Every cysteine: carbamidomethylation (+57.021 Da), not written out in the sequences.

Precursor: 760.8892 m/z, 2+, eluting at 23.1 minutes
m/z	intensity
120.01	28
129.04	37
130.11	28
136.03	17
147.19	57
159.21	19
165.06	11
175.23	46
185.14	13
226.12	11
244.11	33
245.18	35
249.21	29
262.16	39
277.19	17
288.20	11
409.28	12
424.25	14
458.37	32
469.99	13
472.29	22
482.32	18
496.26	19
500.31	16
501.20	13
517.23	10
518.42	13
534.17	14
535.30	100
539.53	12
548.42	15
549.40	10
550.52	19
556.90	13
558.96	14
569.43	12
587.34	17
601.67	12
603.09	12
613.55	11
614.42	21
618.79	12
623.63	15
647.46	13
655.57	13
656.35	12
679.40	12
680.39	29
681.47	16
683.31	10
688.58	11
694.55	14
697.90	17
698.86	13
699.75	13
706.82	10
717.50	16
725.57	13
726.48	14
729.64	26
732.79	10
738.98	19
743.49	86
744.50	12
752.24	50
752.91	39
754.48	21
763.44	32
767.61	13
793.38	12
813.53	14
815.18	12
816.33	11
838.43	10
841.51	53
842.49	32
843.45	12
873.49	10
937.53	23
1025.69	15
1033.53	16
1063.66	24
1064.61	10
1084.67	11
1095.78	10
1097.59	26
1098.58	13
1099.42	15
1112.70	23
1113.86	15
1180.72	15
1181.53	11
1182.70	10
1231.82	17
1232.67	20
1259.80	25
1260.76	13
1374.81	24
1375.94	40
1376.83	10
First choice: STLRPQASPSSFDK, confident, 99%
Precursor mass error: +0.5 ppm; Explained intensity: 29%; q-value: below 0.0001; Protein: Transmembrane protein (TGME49_287270, A0A125YH90); Position in protein: 528-541; Protein's organism: Toxoplasma gondii; Order not shown by the fragments: T2-R4, P5-Q6, P9-S10
Identified fragments: y1 = 147.19, y2 = 262.16, y3 = 409.28, y4 = 496.26, y6 = 680.39, y8 = 838.43, y10 = 1063.66, y13²⁺ = 717.50, b4 = 458.37, b7 = 754.48, b8 = 841.51, b10 = 1025.69, b11 = 1112.70, b12 = 1259.80, b13 = 1374.81, y2-NH3 = 245.18, a6 = 655.57, precursor-H2O²⁺ = 752.24, y6+i = 681.47, b8+i = 842.49, y10+i = 1064.61, b11+i = 1113.86, b12+i = 1260.76

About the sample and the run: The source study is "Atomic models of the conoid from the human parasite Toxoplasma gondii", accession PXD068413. The sample analysed here came from Toxoplasma gondii. Proteins were proteolysed with trypsin. Acquisition was done on Orbitrap Eclipse. The fragment scans are low resolution (about ±0.5 m/z).